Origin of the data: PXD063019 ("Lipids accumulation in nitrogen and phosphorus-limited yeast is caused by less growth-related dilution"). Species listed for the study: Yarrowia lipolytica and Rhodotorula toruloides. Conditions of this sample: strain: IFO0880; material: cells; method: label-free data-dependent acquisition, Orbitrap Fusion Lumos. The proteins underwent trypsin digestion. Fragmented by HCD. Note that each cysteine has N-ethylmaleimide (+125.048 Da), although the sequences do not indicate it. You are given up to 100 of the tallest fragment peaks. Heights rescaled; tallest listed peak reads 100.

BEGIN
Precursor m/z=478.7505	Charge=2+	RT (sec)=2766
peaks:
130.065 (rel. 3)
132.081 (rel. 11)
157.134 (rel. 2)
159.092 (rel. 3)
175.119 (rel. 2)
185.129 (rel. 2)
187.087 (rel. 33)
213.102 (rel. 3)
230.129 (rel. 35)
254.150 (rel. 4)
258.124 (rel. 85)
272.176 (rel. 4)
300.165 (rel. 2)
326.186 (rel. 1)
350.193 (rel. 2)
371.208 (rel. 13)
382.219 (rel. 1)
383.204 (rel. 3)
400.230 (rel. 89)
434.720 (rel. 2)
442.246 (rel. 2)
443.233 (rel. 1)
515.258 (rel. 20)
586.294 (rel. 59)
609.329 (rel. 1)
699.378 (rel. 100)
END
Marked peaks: y1 +R (175.119) | y4 +PAG (400.230) | y5 +D (515.258) | y6 +A (586.294) | y7 +L (699.378) | y7(2+) (350.193) | y8(2+) +W (443.233) | b2 +AW (258.124) | b3 +L (371.208) | b4 +A (442.246) | y4-18 (382.219) | y4-17 (383.204) | y8-17(2+) (434.720) | a2 (230.129) | internal LA-28 (157.134) | internal LA (185.129) | immonium W (159.092)
Suggested sequence: AWLADPAGR
Assignment confidence: confident, 99%
Also possible: n/a
Molecular formula: C43H65N13O12 | Error: -1.2 ppm | Protein match: Eukaryotic translation initiation factor 3 subunit B (PRT1, A0A0K3CEB3) | Position in protein: 145-153